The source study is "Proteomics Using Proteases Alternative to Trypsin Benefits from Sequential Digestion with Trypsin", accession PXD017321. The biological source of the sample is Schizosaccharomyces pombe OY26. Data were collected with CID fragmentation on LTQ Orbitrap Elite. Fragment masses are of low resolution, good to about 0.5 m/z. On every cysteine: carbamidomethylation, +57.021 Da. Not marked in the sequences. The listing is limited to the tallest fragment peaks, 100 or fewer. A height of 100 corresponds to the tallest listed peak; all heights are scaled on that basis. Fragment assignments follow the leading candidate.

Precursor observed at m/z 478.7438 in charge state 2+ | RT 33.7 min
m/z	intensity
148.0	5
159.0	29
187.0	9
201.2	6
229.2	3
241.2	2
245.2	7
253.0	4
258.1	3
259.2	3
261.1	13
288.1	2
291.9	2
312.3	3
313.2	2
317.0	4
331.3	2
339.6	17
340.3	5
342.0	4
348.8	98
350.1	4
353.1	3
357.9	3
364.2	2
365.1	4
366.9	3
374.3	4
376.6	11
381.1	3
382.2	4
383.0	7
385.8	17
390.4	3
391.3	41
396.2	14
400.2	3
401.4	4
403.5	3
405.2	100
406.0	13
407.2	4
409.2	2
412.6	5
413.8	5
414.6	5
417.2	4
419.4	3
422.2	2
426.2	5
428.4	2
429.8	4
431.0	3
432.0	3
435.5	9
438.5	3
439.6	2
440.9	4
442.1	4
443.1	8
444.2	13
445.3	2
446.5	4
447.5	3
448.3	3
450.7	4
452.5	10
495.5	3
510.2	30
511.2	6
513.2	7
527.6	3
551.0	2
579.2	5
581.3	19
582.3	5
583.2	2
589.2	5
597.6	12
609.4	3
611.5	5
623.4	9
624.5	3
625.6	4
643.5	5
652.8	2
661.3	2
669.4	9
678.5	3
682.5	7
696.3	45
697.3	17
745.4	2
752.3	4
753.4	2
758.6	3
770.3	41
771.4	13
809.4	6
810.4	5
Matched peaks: 148.0 (y1); 261.1 (y2); 513.2 (y4); 669.4 (y5); 770.3 (y6); 385.8 (y6^2); 435.5 (y7^2); 187.0 (b2); 288.1 (b3); 444.2 (b4); 581.3 (b5); 696.3 (b6); 348.8 (b6^2); 809.4 (b7); 405.2 (b7^2); 752.3 (y6-H2O); 376.6 (y6-H2O^2); 159.0 (a2); 445.3 (b4 13C); 582.3 (b5 13C); 697.3 (b6 13C); 771.4 (y6 13C)
Proposed sequence: SVTRHDLE, confident, 99%
Molecular formula: C39H65N13O15; Calculated monoisotopic mass: 955.4723 Da; Intensity explained: 54%; Bond coverage: 7 of 7; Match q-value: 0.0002; Protein: mRNA stability protein mug134 (mug134, P79058); Protein positions: 128-135; Stretches of unproven order: none